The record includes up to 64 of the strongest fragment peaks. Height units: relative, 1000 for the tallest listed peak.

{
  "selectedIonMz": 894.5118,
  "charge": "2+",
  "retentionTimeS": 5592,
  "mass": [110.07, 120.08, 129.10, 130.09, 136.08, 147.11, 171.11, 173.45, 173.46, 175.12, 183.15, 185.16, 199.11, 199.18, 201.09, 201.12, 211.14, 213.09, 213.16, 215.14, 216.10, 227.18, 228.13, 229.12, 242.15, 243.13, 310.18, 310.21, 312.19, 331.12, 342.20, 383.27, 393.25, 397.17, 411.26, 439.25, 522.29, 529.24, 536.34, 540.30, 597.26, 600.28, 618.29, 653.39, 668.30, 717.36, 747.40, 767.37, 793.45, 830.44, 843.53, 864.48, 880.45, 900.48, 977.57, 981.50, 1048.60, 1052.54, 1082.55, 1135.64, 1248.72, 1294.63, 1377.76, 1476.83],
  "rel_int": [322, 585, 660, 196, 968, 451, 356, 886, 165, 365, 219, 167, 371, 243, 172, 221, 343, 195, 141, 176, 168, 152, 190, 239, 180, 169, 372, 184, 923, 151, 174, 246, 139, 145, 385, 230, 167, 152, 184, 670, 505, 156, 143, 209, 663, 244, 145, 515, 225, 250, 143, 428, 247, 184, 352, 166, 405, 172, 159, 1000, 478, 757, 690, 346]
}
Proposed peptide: TPLVEISAIAQELIYK, 99%
Calculated monoisotopic mass: 1787.0081 Da
Precursor error: +0.6 ppm
Matched intensity: 61%
Backbone bonds with an ion: 12 of 15
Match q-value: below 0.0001
Source protein: histidine kinase (SMUL_1682, A0AA86AM18)
Protein positions: 514-529
Measured neutral mass: 1787.009 Da
Interpreted peaks: 1135.64 = y10, 136.08 = imm. Y, 312.19 = b3, 1377.76 = y12, 540.30 = b5, 129.10 = y1-H2O, 1248.72 = y11, 147.11 = y1, 864.48 = y7, 1048.60 = y9, 411.26 = b4, 310.18 = y2, 199.11 = b2, 171.11 = a2, 977.57 = y8, 1476.83 = y13, 211.14 = PL internal, 383.27 = a4, 199.18 = LI-CO internal, 229.12 = VE internal, 439.25 = PLVE internal, 793.45 = y6, 201.12 = IS internal, 183.15 = PL-CO internal, 653.39 = b6, 130.09 = y1-NH3, 310.21 = PLV internal, 536.34 = y4, 215.14 = EI-CO internal, 342.20 = LVE internal, 243.13 = EI internal, 522.29 = b5-H2O, 185.16 = LV-CO internal, 227.18 = LI internal, 213.16 = LV internal, 393.25 = b4-H2O

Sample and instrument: Species listed for the study: Sulfurospirillum multivorans and Sulfurospirillum cavolei NBRC 109482. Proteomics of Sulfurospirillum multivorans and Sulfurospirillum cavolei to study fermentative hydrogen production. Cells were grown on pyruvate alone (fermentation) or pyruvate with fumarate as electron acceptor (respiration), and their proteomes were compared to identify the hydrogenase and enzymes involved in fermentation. Sample details: material: cells; extract: crude extract, short SDS gel cleanup. Enzyme: trypsin. Acquisition details: instrument Orbitrap Fusion, fragmentation HCD.